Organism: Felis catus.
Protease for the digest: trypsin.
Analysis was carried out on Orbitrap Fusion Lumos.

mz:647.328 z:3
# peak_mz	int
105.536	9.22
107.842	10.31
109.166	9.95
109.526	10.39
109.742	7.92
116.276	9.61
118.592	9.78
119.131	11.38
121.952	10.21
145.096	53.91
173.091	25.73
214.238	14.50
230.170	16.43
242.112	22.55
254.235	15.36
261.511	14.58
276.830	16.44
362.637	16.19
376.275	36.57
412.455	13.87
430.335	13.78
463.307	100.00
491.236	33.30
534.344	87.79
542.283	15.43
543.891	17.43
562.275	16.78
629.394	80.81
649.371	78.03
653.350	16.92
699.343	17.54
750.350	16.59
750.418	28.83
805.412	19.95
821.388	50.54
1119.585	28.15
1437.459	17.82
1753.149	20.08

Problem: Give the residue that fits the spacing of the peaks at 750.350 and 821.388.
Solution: The spacing comes out at 71.038. That corresponds to alanine (A), residue mass 71.037.

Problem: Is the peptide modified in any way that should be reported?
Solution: Yes, this peptide has a TMT 6/10/11-plex tag on K19.

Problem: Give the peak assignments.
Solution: y1+ +K[+229.1629] = 376.28 | y2+ +S = 463.31 | y3+ +A = 534.34 | y4+ +D = 649.37 | y5+ +T = 750.42 | y10+ = 1119.59 | y15++ = 805.41 | b2+ +TA = 173.09 | b8+ = 750.35 | b9+ +A = 821.39 | b3-H2O+ = 242.11 | a2+ = 145.10 | PQHGA internal = 491.24 | cleaved tag = 230.17

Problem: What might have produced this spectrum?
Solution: TASAPQHGAPGAGSTDASK[+229.1629]
Estimated confidence: near certain

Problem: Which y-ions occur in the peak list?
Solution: y1, y2, y3, y4, y5, y10 and y15.

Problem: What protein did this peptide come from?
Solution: Calponin-homology (CH) domain-containing protein (FLNA, A0ABI7VSR4), residues 2541 to 2559.

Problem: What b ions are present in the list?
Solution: b2, b8 and b9.

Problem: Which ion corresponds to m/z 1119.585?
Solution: m/z 1119.585 is assigned as y10+, that is, the last 10 residues (PGAGSTDASK), charge 1+.